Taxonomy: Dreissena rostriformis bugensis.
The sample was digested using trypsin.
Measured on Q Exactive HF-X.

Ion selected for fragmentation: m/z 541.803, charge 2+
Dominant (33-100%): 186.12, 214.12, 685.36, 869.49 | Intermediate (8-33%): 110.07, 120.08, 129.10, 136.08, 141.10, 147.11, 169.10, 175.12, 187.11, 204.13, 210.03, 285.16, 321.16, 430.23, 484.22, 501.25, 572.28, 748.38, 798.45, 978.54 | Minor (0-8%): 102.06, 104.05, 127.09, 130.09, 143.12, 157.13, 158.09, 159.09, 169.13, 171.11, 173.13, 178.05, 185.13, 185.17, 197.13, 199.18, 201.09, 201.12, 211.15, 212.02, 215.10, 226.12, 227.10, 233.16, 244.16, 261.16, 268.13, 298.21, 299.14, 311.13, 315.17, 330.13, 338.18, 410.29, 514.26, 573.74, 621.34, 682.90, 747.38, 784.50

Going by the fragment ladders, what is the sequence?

The neutral mass is 1081.591 Da for the 2+ precursor at m/z 541.803.

Take water plus a proton (19.018) as the start and read the y series from the C-terminus:
y1 175.12: +156.10 = R
y2 338.18: +163.06 = Y
y3 501.25: +163.07 = Y
y4 572.28: +71.03 = A
y5 685.36: +113.08 = L/I
y6 798.45: +113.09 = L/I
y7 869.49: +71.04 = A
Intact peptide (MH+) less the final y ion: 213.11 = a gap that could be G + R, or N + V

b-ion ladder, read starting at the N-terminus, from a single proton (1.007):
b2 214.12: +213.11 = a gap that could be G + R, or N + V
b3 285.16: +71.04 = A

Result: [gap 213.11]ALLAYYR, incomplete where a mass is shown. Each L may be isoleucine.

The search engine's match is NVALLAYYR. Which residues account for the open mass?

213.11 Da is NV, whose residues add up to 213.111.
Its calculated mass is 1081.592 Da, and the precursor gives 1081.591.

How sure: 0.99
Interpreted peaks:
mz,ion
136.08,Imm-Y
143.12,VA-CO internal
157.13,AL-CO internal
158.09,y1-NH3
171.11,VA internal
175.12,y1
185.13,AL internal
186.12,a2
214.12,b2
268.13,b3-NH3
285.16,b3
298.21,ALL internal
321.16,y2-NH3
338.18,y2
484.22,y3-NH3
501.25,y3
572.28,y4
685.36,y5
798.45,y6
869.49,y7